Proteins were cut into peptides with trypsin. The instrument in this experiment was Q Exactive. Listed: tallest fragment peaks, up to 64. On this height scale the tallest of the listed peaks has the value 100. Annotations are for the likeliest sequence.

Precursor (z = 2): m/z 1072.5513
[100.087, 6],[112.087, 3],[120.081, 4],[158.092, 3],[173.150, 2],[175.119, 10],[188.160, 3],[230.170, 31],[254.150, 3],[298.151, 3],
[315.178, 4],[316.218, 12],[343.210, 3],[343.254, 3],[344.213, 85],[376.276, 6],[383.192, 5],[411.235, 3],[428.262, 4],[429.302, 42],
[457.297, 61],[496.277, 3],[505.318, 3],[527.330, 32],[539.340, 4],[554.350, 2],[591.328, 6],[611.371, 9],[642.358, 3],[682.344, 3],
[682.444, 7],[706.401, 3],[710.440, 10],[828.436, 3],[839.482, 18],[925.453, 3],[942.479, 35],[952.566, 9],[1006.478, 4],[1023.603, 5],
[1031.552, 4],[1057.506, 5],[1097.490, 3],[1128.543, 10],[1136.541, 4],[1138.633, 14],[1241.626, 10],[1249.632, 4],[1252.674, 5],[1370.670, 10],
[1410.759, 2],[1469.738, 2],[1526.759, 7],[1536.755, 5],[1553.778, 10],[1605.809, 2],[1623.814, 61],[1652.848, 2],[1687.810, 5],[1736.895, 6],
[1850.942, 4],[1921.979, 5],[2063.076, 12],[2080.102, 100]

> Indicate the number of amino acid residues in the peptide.
17 amino acid residues.

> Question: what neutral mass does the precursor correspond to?
Multiplying (m/z − 1.00728) by 2 gives a neutral mass of 2143.088 Da.

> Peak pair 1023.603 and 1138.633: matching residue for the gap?
The observed gap, 115.030, agrees with the residue mass of aspartate (D), 115.027.

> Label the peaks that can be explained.
- 175.119: y1
- 591.328: y5
- 1006.478: y8
- 1687.810: y15
- 344.213: b1
- 457.297: b2
- 554.350: b3
- 611.371: b4
- 710.440: b5
- 839.482: b6
- 952.566: b7
- 1023.603: b8
- 1138.633: b9
- 1252.674: b10
- 1553.778: b12
- 1652.848: b13
- 158.092: y1-NH3
- 315.178: y3-CH4SO
- 428.262: y4-CH4SO
- 527.330: y5-CH4SO
- 642.358: y6-CH4SO
- 828.436: y7-CH4SO
- 942.479: y8-CH4SO
- 1057.506: y9-CH4SO
- 1128.543: y10-CH4SO
- 1241.626: y11-CH4SO
- 1370.670: y12-CH4SO
- 1469.738: y13-CH4SO
- 1526.759: y14-CH4SO
- 1623.814: y15-CH4SO
- 1736.895: y16-CH4SO
- 1536.755: b12-NH3
- 316.218: a1
- 429.302: a2
- 682.444: a5
- 254.150: internal PGV
- 383.192: internal PGVE
- 496.277: internal PGVEI
- 112.087: imm R-NH3
- 230.170: whole tag

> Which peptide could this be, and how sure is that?
(tmt)-NLPGVEIADNWDVLGM(ox)R
Estimated confidence: 0.99

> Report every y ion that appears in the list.
y1, y5, y8 and y15.

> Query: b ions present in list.
b1, b2, b3, b4, b5, b6, b7, b8, b9, b10, b12 and b13.

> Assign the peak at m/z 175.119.
The ion observed at m/z 175.119 is y1. It represents the last residue (R), charge 1+.

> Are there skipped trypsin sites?
No, none.